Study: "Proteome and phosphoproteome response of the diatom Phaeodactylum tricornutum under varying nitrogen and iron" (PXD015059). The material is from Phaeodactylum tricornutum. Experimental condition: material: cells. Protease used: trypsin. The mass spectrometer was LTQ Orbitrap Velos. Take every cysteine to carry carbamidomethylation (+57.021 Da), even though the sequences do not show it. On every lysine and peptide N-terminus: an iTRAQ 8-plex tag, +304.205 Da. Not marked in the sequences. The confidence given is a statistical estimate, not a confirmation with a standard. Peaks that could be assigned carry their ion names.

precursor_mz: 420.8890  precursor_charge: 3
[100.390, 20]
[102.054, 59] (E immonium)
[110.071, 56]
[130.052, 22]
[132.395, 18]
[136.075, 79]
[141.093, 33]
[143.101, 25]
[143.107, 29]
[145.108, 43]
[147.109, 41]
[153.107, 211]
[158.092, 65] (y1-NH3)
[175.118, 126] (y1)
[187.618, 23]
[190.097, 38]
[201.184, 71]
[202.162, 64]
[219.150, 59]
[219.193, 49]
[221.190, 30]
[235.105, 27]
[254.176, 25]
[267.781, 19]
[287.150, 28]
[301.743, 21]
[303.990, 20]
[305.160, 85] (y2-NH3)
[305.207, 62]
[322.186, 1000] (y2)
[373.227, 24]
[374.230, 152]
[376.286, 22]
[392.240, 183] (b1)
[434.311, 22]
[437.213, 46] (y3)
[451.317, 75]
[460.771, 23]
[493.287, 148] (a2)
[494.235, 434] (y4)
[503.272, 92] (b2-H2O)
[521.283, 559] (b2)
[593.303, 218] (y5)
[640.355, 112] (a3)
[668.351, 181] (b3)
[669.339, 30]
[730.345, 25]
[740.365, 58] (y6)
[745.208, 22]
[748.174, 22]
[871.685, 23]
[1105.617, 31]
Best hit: SEFVGDFR
Probability: 99%
Modified residues: only the fixed ones
Elemental formula: C50[13C]7H85N14[15N]O17
Theoretical neutral mass: 1259.6453 Da
Bond coverage: 7 of 7
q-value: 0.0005
Neutral mass: 1259.645 Da